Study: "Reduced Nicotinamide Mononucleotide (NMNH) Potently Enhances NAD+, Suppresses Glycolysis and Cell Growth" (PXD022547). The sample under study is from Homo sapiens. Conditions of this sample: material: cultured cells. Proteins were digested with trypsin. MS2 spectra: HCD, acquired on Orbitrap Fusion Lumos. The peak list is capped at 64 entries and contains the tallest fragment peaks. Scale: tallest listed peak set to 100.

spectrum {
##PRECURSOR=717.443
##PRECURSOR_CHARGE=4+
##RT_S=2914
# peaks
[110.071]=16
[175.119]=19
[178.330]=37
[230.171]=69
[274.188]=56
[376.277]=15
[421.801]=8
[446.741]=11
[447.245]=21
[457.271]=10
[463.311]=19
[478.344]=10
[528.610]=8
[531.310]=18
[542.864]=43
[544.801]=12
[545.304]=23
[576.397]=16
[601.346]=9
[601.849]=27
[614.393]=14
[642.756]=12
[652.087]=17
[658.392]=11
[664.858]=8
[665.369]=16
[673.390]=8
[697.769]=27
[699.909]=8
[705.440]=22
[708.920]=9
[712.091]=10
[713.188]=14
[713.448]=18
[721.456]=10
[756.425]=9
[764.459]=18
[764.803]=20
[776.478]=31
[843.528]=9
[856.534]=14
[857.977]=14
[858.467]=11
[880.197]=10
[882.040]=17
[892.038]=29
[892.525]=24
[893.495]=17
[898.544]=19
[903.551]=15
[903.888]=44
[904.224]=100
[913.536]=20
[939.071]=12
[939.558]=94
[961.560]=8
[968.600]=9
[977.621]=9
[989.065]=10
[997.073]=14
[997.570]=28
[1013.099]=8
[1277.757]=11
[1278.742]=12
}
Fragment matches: 376.277 y1, 463.311 y2, 576.397 y3, 705.440 y4, 776.478 y5, 913.536 y6, 457.271 y6(2+), 892.038 y12(2+), 1013.099 y14(2+), 421.801 b4(2+), 478.344 b5(2+), 542.864 b6(2+), 614.393 b11(3+), 977.621 b12(2+), 652.087 b12(3+), 697.769 b13(3+), 721.456 b14(3+), 764.459 b15(3+), 713.188 prec-17(4+), 110.071 H immonium, 230.171 tag ion
Proposed sequence: (tmt)-AALK(tmt)LEPSNK(tmt)TIHAELSK(tmt) (confidence 0.99)
Explained intensity: 33%
Measured neutral mass: 2865.743 Da
Stretches of unproven order: A1-K4, P7-T11